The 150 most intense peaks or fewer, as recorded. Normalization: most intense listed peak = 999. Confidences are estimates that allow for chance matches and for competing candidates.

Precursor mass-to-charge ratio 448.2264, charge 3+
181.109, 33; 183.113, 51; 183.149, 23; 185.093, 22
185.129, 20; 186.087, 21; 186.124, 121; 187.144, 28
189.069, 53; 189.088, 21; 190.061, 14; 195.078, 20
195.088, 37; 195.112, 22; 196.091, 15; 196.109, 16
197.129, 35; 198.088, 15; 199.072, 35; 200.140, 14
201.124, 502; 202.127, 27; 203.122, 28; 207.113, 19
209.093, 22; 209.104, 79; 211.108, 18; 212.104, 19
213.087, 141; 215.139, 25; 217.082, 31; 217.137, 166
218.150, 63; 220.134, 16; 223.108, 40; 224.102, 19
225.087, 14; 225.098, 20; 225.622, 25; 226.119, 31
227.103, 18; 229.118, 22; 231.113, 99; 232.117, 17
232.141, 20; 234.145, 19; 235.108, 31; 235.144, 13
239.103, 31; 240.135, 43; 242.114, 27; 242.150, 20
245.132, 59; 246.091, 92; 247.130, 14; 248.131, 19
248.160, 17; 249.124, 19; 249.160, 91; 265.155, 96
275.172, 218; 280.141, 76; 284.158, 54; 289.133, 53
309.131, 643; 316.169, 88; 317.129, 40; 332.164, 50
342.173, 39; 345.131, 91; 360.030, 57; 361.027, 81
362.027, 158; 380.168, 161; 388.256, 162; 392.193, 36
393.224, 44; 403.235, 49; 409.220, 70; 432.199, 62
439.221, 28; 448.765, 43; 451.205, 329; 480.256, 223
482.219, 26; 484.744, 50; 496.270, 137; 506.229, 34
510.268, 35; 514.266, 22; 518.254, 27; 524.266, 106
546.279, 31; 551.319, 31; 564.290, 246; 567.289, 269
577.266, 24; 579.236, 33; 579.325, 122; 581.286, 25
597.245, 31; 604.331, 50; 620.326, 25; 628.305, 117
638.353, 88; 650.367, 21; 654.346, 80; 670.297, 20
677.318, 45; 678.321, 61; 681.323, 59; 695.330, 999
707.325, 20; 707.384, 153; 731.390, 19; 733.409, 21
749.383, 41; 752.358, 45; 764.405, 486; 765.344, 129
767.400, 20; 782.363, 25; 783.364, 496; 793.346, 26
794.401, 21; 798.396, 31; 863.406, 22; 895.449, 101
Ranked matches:
* SPSPPPVYDAQGK 90%
Molecular formula: C60H91N15O20
Theoretical neutral mass: 1341.6565 Da
Precursor error: +0.7 ppm
Intensity explained: 4%
Bond coverage: 5 of 12
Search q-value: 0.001
Annotation:
185.093,b2
186.124,y2-H2O
332.164,y6-H2O++
403.235,y4
439.221,y8++
518.254,y5
681.323,y6

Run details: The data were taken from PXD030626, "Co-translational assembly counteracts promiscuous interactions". Taxon: Saccharomyces cerevisiae. Experimental condition: material: affinity pull-down eluate. Enzymatic digestion was performed using trypsin. These spectra were measured on Orbitrap Fusion Lumos. Processing: isotope clusters collapsed and converted to charge 1; other peaks left as measured.